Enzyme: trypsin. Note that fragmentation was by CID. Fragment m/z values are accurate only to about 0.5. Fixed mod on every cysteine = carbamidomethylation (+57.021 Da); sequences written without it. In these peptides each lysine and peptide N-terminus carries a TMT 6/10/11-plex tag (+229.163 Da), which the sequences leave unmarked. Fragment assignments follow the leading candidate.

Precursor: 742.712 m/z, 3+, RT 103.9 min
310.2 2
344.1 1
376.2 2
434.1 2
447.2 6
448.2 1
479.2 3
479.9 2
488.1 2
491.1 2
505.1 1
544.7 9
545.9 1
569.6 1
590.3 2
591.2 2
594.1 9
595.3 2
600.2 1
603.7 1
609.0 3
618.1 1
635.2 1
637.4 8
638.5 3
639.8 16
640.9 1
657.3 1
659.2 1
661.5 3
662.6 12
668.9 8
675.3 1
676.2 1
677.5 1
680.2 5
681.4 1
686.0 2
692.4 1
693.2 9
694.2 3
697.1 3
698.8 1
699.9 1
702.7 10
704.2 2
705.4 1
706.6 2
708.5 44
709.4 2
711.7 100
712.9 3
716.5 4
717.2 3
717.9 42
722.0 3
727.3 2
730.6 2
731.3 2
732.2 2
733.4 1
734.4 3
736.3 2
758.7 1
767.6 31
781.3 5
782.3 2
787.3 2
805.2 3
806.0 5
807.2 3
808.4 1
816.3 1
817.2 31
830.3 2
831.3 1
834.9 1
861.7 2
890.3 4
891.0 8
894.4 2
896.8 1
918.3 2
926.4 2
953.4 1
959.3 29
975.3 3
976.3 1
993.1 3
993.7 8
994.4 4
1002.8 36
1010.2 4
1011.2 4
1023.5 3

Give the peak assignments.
{"447.2": "y_4", "594.1": "y_5 +F", "693.2": "y_6 +V", "1010.2": "y_9 +GFL", "975.3": "b_7", "544.7": "b_8++ +L", "637.4": "b_10++ +QG", "767.6": "b_12++ +FL", "959.3": "b_15++ +VFH", "1002.8": "b_16++ +S", "817.2": "b_5 or b_13++", "448.2": "y_4 13C", "595.3": "y_5 13C", "694.2": "y_6 13C", "976.3": "b_7 13C"}

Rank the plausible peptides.
LADQCTGLQGFLVFHSFG
ID confidence: 0.99

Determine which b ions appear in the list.
b7, b8, b10, b12, b15 and b16.

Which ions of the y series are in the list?
y4, y5, y6 and y9.

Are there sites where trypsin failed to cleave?
Zero.